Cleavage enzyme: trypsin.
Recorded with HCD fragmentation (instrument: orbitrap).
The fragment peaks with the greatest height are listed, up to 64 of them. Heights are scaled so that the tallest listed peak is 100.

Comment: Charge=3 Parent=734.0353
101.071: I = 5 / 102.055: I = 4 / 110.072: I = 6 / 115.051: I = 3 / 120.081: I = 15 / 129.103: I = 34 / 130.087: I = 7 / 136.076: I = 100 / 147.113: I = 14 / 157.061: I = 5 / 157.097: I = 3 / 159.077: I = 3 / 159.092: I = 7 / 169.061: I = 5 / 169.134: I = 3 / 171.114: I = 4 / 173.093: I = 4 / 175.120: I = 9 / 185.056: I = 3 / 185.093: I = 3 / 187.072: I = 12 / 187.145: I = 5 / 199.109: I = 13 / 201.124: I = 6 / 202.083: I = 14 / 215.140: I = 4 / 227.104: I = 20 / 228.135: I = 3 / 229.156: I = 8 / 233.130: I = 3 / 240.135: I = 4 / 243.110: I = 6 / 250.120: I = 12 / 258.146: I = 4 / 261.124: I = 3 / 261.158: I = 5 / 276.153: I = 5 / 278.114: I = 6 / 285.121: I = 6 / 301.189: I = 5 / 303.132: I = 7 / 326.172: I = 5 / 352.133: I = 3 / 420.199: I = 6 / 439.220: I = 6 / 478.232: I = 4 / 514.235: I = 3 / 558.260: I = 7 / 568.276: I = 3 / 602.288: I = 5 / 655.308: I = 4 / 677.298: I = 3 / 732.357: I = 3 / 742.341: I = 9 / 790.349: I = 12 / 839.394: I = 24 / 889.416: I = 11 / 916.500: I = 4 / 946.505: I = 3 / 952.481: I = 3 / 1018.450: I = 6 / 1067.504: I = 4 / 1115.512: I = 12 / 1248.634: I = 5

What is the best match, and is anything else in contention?
SNTLNQTFKVDIPSSSGYNK
Confidence: 99%

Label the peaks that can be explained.
Imm-Q 101.071
Imm-F 120.081
y1-H2O 129.103
y1-NH3 130.087
Imm-Y 136.076
y1 147.113
internal PS-CO 157.097
b2-NH3 185.056
internal PS 185.093
internal TL-CO 187.145
b2 202.083
internal TL 215.140
internal LN 228.135
internal NQ 243.110
internal YN-CO 250.120
y2 261.158
internal YN 278.114
b3-H2O 285.121
b3 303.132
internal DIP 326.172
y8++ 420.199
y5 568.276
y6 655.308
y7 742.341
y8 839.394
b8-NH3 889.416
y9 952.481
y10 1067.504
b11 1248.634

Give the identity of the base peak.
mz=136.076; ion=Imm-Y; description=the immonium ion of tyrosine

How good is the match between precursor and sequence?
The calculated m/z comes out at 734.0342, for an error of +1.5 ppm.

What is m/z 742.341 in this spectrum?
m/z: 742.341 | Ion: y7 | Description: the last 7 residues (SSSGYNK), charge 1+